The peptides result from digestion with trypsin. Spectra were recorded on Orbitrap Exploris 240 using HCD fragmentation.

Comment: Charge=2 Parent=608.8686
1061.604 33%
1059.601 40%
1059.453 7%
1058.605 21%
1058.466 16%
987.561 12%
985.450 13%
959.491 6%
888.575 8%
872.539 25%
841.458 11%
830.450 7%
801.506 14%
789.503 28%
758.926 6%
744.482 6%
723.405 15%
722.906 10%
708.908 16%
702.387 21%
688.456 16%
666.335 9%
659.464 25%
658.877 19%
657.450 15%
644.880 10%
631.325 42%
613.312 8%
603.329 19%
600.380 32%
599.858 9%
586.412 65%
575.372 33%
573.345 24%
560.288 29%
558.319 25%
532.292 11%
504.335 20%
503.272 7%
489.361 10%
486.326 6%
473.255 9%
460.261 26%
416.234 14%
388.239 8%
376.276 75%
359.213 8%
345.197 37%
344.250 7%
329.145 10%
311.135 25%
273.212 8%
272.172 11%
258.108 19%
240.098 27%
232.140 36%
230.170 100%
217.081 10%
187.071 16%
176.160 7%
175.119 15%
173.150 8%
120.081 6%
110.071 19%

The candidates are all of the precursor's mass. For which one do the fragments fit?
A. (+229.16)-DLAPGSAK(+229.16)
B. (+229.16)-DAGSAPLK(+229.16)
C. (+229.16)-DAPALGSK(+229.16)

Result: B, (+229.16)-DAGSAPLK(+229.16). For the b and y ions, the match counts are 4 for A, 13 for B and 6 for C.

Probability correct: 0.99
What each peak is: 376.276 [y1], 489.361 [y2], 586.412 [y3], 657.450 [y4], 744.482 [y5], 801.506 [y6], 872.539 [y7], 345.197 [b1], 416.234 [b2], 473.255 [b3], 560.288 [b4], 631.325 [b5], 841.458 [b7], 613.312 [b5-H2O], 388.239 [a2], 532.292 [a4], 603.329 [a5], 599.858 [precursor-H2O++], 230.170 [tag ion]